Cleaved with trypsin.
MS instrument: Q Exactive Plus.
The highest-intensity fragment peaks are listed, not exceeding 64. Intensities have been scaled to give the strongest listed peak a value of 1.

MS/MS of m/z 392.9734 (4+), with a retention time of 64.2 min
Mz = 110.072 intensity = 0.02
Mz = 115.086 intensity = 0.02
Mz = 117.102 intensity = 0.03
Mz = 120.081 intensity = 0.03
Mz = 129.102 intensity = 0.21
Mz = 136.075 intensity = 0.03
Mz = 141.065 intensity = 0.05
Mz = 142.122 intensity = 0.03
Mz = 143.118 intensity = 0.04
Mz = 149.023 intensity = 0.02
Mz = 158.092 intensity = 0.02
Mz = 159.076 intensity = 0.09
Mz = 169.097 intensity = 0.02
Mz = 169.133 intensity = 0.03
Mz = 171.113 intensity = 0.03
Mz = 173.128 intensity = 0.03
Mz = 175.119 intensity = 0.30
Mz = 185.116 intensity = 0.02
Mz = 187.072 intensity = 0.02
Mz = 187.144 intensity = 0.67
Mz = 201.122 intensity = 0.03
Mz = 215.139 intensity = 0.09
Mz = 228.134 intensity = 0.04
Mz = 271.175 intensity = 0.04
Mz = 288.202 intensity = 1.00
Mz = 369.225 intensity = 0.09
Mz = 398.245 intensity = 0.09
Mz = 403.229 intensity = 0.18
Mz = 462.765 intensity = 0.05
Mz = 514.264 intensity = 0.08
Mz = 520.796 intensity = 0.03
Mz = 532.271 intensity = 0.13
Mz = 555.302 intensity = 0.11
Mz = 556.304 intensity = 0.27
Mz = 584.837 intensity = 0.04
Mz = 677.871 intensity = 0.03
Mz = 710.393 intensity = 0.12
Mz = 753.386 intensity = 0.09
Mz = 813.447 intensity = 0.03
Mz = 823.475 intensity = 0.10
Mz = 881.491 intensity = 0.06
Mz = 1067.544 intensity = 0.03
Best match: TLGEKARPALEDLR, near certain
Mods: none | Molecular formula: C67H117N21O22 | Bonds covered: 9 of 13 | Stretches of unproven order: T1-L2, G3-E4, A6-R7, P8-A9
Identified fragments:
m/z 143.12: int. LG-CO
m/z 158.09: y1-NH3
m/z 159.08: int. GE-CO
m/z 169.10: int. PA
m/z 171.11: int. LG
m/z 175.12: y1
m/z 187.07: int. GE
m/z 187.14: a2
m/z 215.14: b2
m/z 271.18: y2-NH3
m/z 288.20: y2
m/z 403.23: y3
m/z 462.77: b9²⁺
m/z 514.26: y4-H2O
m/z 520.80: y9²⁺
m/z 532.27: y4
m/z 584.84: y10²⁺
m/z 677.87: y12²⁺
m/z 813.45: y7